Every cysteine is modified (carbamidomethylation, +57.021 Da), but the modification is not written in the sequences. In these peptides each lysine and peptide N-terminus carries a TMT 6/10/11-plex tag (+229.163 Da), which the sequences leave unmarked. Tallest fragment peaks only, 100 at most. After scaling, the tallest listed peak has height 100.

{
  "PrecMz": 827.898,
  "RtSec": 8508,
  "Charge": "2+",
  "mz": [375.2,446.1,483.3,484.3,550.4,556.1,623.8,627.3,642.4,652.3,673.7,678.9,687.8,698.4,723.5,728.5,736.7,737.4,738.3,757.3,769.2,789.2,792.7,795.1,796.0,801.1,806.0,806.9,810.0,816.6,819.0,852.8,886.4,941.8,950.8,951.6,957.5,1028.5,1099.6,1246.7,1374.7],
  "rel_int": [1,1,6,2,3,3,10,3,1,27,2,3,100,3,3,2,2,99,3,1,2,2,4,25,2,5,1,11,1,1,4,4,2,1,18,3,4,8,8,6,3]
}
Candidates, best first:
1. NINADEAAAM[Oxidation]GAVY | 90%
Molecular formula: C67[13C]4H112N17[15N]O25S
Calculated monoisotopic mass: 1653.7871 Da
Explained intensity: 12%
Bonds covered: 7 of 13
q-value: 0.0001
Observed mass: 1653.781 Da
Cleavage: one end was not made by the enzyme
Order not shown by the fragments: N1-A4, D5-E6, G11-A12, V13-Y14
Fragment ions: y5 = 556.1, y6 = 627.3, b4 = 642.4, y7 = 698.4, y8 = 769.2, precursor-H2O++ = 819.0, b6 = 886.4, b7 = 957.5, b8 = 1028.5, b9 = 1099.6, b10 = 1246.7, b12 = 1374.7

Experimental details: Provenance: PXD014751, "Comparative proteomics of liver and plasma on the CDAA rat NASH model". The sample comes from Rattus norvegicus. Experimental condition: strain: Han Wistar (RjHan:WI); time: 12 weeks on diet; diet: CDAA and CSAA animals mixed in one TMT plex. For digestion, trypsin was used. MS2 spectra: CID, acquired on Orbitrap Fusion Lumos. Fragment m/z values are accurate only to about 0.5.